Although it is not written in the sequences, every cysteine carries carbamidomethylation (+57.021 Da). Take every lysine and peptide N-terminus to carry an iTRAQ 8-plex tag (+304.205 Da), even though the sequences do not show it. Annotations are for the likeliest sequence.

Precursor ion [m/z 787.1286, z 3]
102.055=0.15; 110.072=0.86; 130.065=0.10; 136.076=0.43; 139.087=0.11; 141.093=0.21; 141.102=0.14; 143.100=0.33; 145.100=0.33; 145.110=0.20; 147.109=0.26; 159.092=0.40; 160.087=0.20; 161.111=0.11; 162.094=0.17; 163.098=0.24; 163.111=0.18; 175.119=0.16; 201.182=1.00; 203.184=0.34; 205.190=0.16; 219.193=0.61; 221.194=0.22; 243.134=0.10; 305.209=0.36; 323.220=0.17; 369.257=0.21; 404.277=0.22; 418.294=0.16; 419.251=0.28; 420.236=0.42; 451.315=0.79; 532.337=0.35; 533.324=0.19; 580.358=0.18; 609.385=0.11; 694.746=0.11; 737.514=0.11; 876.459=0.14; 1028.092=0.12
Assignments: 451.32 y1, 420.24 b1, 305.21 whole tag, 533.32 b2, 102.06 E immonium, 876.46 b5, 609.39 y3
Sequence: DLLDDLKSELTGK (prob. 90%)
PTMs: only the fixed ones; Chemical formula: C83[13C]21H179N24[15N]3O33; Monoisotopic mass: 2358.3774 Da; Precursor error: -5.7 ppm; Share of listed intensity explained: 20%; Cleavages seen: 5 of 12; Protein's organism: Homo sapiens; Order not shown by the fragments: L3-D5, L6-L10, T11-G12

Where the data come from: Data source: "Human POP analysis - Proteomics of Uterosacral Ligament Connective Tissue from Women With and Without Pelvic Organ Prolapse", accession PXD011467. The specimen is from Homo sapiens. Sample conditions: material: uterosacral ligament connective tissue. The digesting enzyme was trypsin. Acquired on Q Exactive.